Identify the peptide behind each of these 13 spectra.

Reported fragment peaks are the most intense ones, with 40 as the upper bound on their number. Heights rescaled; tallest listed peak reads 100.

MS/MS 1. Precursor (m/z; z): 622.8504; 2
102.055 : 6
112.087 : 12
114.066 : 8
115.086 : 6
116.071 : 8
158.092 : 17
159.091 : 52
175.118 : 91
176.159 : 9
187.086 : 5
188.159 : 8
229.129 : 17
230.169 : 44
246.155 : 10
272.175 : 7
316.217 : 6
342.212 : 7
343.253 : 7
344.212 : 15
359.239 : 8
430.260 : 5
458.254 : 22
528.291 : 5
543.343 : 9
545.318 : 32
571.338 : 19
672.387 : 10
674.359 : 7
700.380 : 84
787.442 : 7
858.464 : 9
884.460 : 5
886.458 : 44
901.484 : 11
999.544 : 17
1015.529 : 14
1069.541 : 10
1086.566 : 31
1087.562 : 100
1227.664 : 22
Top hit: [TMT6plex]-NNLEWLAR, probability 0.99
Modifications: a TMT 6/10/11-plex tag on the N-terminus | Matched intensity: 71% | Measured neutral mass: 1243.686 Da | Order not shown by the fragments: none
Assignments: 102.055 Imm-E; 112.087 Imm-R-NH3; 158.092 y1-NH3; 159.091 Imm-W; 175.118 y1; 229.129 y2-NH3; 230.169 tag ion; 246.155 y2; 316.217 a1; 342.212 y3-NH3; 344.212 b1; 359.239 y3; 430.260 a2; 458.254 b2; 528.291 y4-NH3; 543.343 a3; 545.318 y4; 571.338 b3; 672.387 a4; 674.359 y5; 700.380 b4; 787.442 y6; 858.464 a5; 884.460 y7-NH3; 886.458 b5; 901.484 y7; 999.544 b6

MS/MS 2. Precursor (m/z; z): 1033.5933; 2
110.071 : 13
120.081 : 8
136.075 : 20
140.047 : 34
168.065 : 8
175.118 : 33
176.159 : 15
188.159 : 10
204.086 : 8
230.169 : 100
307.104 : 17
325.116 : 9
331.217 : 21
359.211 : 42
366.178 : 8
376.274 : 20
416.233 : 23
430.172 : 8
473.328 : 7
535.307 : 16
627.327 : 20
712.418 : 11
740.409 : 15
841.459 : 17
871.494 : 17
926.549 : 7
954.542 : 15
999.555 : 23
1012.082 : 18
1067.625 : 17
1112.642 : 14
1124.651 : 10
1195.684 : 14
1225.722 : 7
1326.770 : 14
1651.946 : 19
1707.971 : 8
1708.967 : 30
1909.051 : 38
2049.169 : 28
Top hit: [TMT6plex]-EGPGGITLIGAPQGTVLTR, probability 0.99
Modifications: a TMT 6/10/11-plex tag on the N-terminus | Matched intensity: 56% | Measured neutral mass: 2065.172 Da | Order not shown by the fragments: P3-G5, P12-T18
Assignments: 175.118 y1; 230.169 tag ion; 331.217 a1; 359.211 b1; 416.233 b2; 627.327 b5; 712.418 a6; 740.409 b6; 841.459 b7; 871.494 y8; 926.549 a8; 954.542 b8; 999.555 y10; 1067.625 b9; 1112.642 y11; 1124.651 b10; 1195.684 b11; 1225.722 y12; 1326.770 y13; 1707.971 y18

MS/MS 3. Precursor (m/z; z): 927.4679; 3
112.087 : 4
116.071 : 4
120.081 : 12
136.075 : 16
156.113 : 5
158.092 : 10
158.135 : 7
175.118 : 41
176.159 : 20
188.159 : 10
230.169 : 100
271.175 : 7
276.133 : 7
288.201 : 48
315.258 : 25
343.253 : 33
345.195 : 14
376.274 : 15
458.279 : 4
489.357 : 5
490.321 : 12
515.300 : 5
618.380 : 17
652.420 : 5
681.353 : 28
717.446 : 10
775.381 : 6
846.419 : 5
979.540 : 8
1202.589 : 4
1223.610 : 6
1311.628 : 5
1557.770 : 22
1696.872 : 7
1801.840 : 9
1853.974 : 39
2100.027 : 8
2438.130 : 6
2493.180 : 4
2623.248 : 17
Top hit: [TMT6plex]-IFQVFDEDK[TMT6plex]SGEMDTYELR, probability 0.99
Modifications: a TMT 6/10/11-plex tag on the N-terminus and a TMT 6/10/11-plex tag on K9 | Matched intensity: 78% | Measured neutral mass: 2779.382 Da | Order not shown by the fragments: F5-D6, E7-D8, K9-E12, M13-D14, T15-E17
Assignments: 112.087 Imm-R-NH3; 120.081 Imm-F; 136.075 Imm-Y; 158.092 y1-NH3; 175.118 y1; 230.169 tag ion; 271.175 y2-NH3; 276.133 int. FQ; 288.201 y2; 315.258 a1; 343.253 b1; 490.321 b2; 618.380 b3; 681.353 y5; 717.446 b4; 979.540 b6; 1223.610 b8; 1557.770 y11; 1801.840 y13; 1853.974 b12; 2100.027 b14; 2438.130 y18; 2493.180 b17

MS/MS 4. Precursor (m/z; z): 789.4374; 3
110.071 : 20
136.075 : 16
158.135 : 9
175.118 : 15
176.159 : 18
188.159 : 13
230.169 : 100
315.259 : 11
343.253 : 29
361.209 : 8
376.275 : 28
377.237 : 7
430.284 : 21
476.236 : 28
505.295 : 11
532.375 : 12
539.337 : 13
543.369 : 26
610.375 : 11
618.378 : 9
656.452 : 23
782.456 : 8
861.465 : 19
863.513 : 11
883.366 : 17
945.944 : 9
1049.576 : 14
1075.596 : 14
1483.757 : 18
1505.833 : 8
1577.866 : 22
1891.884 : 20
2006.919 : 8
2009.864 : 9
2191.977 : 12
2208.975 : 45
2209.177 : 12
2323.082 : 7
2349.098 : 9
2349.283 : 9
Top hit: [TMT6plex]-FQIQDITIEGETTEK[TMT6plex]R, probability 0.99
Modifications: a TMT 6/10/11-plex tag on the N-terminus and a TMT 6/10/11-plex tag on K15 | Matched intensity: 31% | Measured neutral mass: 2365.290 Da | Order not shown by the fragments: Q4-D5, I6-T7, I8-E9, G10-E11, T12-E14
Assignments: 175.118 y1; 230.169 tag ion; 377.237 b1; 505.295 b2; 532.375 y2; 618.378 b3; 861.465 b5; 863.513 y5; 1049.576 y7; 1075.596 b7; 1505.833 y11

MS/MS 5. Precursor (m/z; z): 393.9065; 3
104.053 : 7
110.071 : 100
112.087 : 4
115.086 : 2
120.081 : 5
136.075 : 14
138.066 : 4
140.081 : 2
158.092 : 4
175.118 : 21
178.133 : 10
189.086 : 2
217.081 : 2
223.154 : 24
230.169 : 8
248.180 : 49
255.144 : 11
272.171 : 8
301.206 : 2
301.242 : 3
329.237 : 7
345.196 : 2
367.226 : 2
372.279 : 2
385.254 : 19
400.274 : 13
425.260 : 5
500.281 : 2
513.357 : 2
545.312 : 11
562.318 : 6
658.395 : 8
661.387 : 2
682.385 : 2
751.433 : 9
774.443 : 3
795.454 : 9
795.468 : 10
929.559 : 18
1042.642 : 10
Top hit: [TMT6plex]-HISLDIPR, probability 0.99
Modifications: a TMT 6/10/11-plex tag on the N-terminus | Matched intensity: 47% | Measured neutral mass: 1178.698 Da | Order not shown by the fragments: I2-L4
Assignments: 110.071 Imm-H; 112.087 Imm-R-NH3; 158.092 y1-NH3; 175.118 y1; 230.169 tag ion; 255.144 y2-NH3; 272.171 y2; 367.226 b1; 385.254 y3; 500.281 y4; 682.385 y6-H2O; 795.454 b5; 795.468 y7-H2O

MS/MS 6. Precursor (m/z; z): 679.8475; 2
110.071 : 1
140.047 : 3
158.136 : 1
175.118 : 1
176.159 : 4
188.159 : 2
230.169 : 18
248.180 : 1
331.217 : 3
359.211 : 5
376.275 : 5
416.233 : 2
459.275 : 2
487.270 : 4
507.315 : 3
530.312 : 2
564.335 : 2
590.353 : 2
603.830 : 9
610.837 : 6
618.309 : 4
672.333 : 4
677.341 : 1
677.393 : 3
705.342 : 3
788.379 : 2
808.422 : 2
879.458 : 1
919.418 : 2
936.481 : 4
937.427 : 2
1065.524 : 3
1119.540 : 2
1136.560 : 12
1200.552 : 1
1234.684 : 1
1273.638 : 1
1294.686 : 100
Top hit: [TMT6plex]-EGAMSM[Oxidation]MK[TMT6plex], probability 0.85
Modifications: a TMT 6/10/11-plex tag on the N-terminus, oxidation on M6 and a TMT 6/10/11-plex tag on K8 | Matched intensity: 28% | Measured neutral mass: 1357.680 Da | Order not shown by the fragments: none
Assignments: 230.169 tag ion; 331.217 a1; 359.211 b1; 376.275 y1; 416.233 b2; 459.275 a3; 487.270 b3; 507.315 y2; 590.353 y3-CH4SO; 618.309 b4; 705.342 b5; 788.379 b6-CH4SO; 808.422 y5-CH4SO; 879.458 y6-CH4SO; 919.418 b7-CH4SO; 936.481 y7-CH4SO

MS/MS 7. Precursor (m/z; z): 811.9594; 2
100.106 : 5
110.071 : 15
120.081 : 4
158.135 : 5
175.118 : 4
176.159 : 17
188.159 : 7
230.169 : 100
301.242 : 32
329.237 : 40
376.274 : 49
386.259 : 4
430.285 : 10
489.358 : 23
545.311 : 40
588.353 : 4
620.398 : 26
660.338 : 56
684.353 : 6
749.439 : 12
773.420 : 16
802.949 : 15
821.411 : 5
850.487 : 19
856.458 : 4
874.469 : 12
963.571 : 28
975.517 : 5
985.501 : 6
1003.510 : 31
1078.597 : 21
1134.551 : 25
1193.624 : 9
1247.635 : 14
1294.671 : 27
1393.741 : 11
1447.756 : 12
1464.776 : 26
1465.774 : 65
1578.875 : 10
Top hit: [TMT6plex]-VTDDLTEMLK[TMT6plex], probability 0.99
Modifications: a TMT 6/10/11-plex tag on the N-terminus and a TMT 6/10/11-plex tag on K10 | Matched intensity: 76% | Measured neutral mass: 1621.904 Da | Order not shown by the fragments: none
Assignments: 230.169 tag ion; 301.242 a1; 329.237 b1; 376.274 y1; 430.285 b2; 489.358 y2; 545.311 b3; 620.398 y3; 660.338 b4; 749.439 y4; 773.420 b5; 802.949 precursor-H2O^2; 850.487 y5; 856.458 b6-H2O; 874.469 b6; 963.571 y6; 975.517 a7; 985.501 b7-H2O; 1003.510 b7; 1078.597 y7; 1134.551 b8; 1193.624 y8; 1247.635 b9; 1294.671 y9

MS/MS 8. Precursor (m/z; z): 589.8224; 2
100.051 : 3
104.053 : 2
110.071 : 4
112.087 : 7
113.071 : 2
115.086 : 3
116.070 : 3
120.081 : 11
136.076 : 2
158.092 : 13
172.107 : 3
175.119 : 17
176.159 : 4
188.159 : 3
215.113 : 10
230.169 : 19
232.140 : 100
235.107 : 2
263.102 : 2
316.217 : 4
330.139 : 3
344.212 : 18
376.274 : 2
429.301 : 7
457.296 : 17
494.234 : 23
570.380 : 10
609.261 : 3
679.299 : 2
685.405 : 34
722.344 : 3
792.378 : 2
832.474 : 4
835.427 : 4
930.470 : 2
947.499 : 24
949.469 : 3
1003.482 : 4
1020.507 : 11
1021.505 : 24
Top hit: [TMT6plex]-NLLDFDGR, probability 0.99
Modifications: a TMT 6/10/11-plex tag on the N-terminus | Matched intensity: 81% | Measured neutral mass: 1177.630 Da | Order not shown by the fragments: none
Assignments: 112.087 Imm-R-NH3; 120.081 Imm-F; 158.092 y1-NH3; 175.119 y1; 215.113 y2-NH3; 230.169 tag ion; 232.140 y2; 235.107 int. DF-CO; 263.102 int. DF; 316.217 a1; 330.139 y3-NH3; 344.212 b1; 429.301 a2; 457.296 b2; 494.234 y4; 570.380 b3; 609.261 y5; 685.405 b4; 722.344 y6; 832.474 b5; 835.427 y7; 930.470 b6-NH3; 947.499 b6

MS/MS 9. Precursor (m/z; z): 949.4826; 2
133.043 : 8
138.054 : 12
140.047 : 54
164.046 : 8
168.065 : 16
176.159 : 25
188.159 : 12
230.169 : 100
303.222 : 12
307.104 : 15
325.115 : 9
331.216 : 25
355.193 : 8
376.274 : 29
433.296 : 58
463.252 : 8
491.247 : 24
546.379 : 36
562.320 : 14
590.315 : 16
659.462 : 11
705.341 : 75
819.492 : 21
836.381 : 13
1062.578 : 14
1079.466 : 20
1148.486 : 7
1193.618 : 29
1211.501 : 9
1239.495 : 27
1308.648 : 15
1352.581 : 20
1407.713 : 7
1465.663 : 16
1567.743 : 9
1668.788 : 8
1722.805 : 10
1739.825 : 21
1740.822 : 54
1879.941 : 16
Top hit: [TMT6plex]-TC[Carbamidomethyl]VDMNEC[Carbamidomethyl]ILGK[TMT6plex], probability 0.99
Modifications: a TMT 6/10/11-plex tag on the N-terminus, carbamidomethylation on C2, carbamidomethylation on C8 and a TMT 6/10/11-plex tag on K12 | Matched intensity: 69% | Measured neutral mass: 1896.951 Da | Order not shown by the fragments: N6-E7
Assignments: 133.043 Imm-C(cam); 230.169 tag ion; 303.222 a1; 331.216 b1; 376.274 y1; 433.296 y2; 463.252 a2; 491.247 b2; 546.379 y3; 562.320 a3; 590.315 b3; 659.462 y4; 705.341 b4; 819.492 y5; 836.381 b5; 1062.578 y7; 1079.466 b7; 1193.618 y8; 1211.501 a8; 1239.495 b8; 1308.648 y9; 1352.581 b9; 1407.713 y10; 1465.663 b10; 1567.743 y11

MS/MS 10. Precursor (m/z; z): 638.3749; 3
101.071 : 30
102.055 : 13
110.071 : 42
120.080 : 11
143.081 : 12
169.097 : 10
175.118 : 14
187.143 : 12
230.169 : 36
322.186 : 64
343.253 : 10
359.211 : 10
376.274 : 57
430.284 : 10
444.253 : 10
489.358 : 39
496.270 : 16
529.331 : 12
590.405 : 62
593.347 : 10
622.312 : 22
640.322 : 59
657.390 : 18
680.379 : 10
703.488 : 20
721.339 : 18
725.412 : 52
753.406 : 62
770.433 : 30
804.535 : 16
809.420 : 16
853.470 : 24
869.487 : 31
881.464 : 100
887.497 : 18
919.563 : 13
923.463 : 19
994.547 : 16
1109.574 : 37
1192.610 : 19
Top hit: [TMT6plex]-EHSGLQLDTLTLK[TMT6plex], probability 0.99
Modifications: a TMT 6/10/11-plex tag on the N-terminus and a TMT 6/10/11-plex tag on K13 | Matched intensity: 71% | Measured neutral mass: 1912.103 Da | Order not shown by the fragments: S3-G4
Assignments: 101.071 Imm-Q; 102.055 Imm-E; 110.071 Imm-H; 230.169 tag ion; 359.211 b1; 376.274 y1; 489.358 y2; 496.270 b2; 590.405 y3; 622.312 b4-H2O; 640.322 b4; 657.390 y10-NH3^2; 703.488 y4; 725.412 a5; 753.406 b5; 804.535 y5; 853.470 a6; 881.464 b6; 919.563 y6; 994.547 b7; 1109.574 b8; 1192.610 b9-H2O

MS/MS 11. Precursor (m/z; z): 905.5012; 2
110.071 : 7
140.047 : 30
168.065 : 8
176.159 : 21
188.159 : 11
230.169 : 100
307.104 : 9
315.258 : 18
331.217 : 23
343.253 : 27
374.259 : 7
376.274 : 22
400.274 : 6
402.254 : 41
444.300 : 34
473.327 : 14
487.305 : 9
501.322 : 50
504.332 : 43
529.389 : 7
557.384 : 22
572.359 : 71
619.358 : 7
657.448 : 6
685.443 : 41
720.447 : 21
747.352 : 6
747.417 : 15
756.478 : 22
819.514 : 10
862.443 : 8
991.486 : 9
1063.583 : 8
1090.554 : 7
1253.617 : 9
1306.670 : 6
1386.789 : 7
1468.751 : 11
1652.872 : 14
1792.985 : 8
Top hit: [TMT6plex]-LTIYVEDQDQK[TMT6plex], probability 0.99
Modifications: a TMT 6/10/11-plex tag on the N-terminus and a TMT 6/10/11-plex tag on K11 | Matched intensity: 48% | Measured neutral mass: 1808.988 Da | Order not shown by the fragments: none
Assignments: 230.169 tag ion; 315.258 a1; 343.253 b1; 376.274 y1; 444.300 b2; 487.305 y2-NH3; 504.332 y2; 529.389 a3; 557.384 b3; 619.358 y3; 720.447 b4; 747.417 y4; 819.514 b5; 862.443 y5; 991.486 y6; 1063.583 b7; 1090.554 y7; 1253.617 y8; 1306.670 b9

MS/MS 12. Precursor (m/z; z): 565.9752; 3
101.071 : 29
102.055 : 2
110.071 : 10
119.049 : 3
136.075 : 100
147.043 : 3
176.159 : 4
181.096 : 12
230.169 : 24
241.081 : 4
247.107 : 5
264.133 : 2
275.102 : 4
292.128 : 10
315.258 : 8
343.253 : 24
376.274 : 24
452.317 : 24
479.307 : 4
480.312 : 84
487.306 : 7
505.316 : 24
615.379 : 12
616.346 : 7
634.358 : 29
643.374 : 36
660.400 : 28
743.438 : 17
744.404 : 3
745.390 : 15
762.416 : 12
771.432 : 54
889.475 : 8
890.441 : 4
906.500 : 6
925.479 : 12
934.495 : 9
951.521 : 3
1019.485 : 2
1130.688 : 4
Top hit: [TMT6plex]-LHYQYQEEK[TMT6plex], probability 0.99
Modifications: a TMT 6/10/11-plex tag on the N-terminus and a TMT 6/10/11-plex tag on K9 | Matched intensity: 87% | Measured neutral mass: 1694.904 Da | Order not shown by the fragments: none
Assignments: 101.071 Imm-Q; 102.055 Imm-E; 110.071 Imm-H; 136.075 Imm-Y; 230.169 tag ion; 264.133 int. YQ-CO; 292.128 int. YQ; 315.258 a1; 343.253 b1; 376.274 y1; 452.317 a2; 480.312 b2; 487.306 y2-H2O; 505.316 y2; 615.379 a3; 616.346 y3-H2O; 634.358 y3; 643.374 b3; 743.438 a4; 744.404 y4-H2O; 745.390 y4-NH3; 762.416 y4; 771.432 b4; 906.500 a5; 925.479 y5; 934.495 b5

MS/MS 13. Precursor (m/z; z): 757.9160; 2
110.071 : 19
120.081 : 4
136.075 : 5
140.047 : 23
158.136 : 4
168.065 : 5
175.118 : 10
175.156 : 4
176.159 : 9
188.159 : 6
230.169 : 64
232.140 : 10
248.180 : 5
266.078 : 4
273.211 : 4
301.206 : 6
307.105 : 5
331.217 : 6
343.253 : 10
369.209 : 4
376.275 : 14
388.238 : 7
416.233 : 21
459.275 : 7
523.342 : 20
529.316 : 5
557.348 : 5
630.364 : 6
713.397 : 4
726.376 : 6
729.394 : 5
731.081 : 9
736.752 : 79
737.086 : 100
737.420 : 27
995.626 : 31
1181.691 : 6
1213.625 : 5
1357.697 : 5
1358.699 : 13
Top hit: [TMT6plex]-TFFNEEAAK[TMT6plex], probability 0.90
Modifications: a TMT 6/10/11-plex tag on the N-terminus and a TMT 6/10/11-plex tag on K9 | Matched intensity: 16% | Measured neutral mass: 1513.817 Da | Order not shown by the fragments: F2-A8
Assignments: 120.081 Imm-F; 230.169 tag ion; 331.217 b1; 376.275 y1; 630.364 y4-NH3

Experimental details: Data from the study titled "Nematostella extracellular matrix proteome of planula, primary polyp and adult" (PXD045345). The sample was taken from Nematostella vectensis. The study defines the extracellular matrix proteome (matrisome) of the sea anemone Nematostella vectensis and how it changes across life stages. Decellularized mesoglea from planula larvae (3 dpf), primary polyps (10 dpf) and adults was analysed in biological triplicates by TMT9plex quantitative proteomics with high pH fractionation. Proteins were digested with trypsin. MS used: Q Exactive.